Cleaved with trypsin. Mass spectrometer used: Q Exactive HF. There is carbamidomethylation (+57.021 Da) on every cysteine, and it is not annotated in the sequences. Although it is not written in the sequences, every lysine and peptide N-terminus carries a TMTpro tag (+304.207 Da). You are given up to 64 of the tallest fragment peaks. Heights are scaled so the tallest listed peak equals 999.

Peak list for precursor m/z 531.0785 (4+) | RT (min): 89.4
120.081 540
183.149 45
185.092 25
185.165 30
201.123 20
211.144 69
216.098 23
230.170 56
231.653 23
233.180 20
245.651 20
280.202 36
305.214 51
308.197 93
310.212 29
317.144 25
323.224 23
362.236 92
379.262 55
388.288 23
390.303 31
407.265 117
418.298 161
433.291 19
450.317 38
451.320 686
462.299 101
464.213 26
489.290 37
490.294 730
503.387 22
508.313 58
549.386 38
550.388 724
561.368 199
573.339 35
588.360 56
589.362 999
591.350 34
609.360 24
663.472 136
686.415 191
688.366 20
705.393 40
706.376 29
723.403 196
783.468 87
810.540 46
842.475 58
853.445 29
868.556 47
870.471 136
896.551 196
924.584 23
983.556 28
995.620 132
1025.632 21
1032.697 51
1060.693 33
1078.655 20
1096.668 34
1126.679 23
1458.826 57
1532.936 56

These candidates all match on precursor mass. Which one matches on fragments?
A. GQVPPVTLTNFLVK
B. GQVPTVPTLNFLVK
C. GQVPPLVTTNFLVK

C

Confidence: 0.99
Identified fragments: immonium F at 120.081 | PL-CO internal at 183.149 | VT internal at 201.123 | PL internal at 211.144 | TN internal at 216.098 | intact tag at 305.214 | PPL internal at 308.197 | PLV internal at 310.212 | TTN internal at 317.144 | b1 at 362.236 | VPPL internal at 407.265 | y1 at 451.320 | a2 at 462.299 | TTNF internal at 464.213 | b2 at 490.294 | PPLVT internal at 508.313 | y2 at 550.388 | a3 at 561.368 | b3 at 589.362 | PPLVTT internal at 609.360 | y3 at 663.472 | b4 at 686.415 | b5 at 783.468 | y4 at 810.540 | a6 at 868.556 | b6 at 896.551 | y5 at 924.584 | b7 at 995.620 | y6 at 1025.632 | b8-H2O at 1078.655 | b8 at 1096.668 | y7 at 1126.679 | b11 at 1458.826 | y11 at 1532.936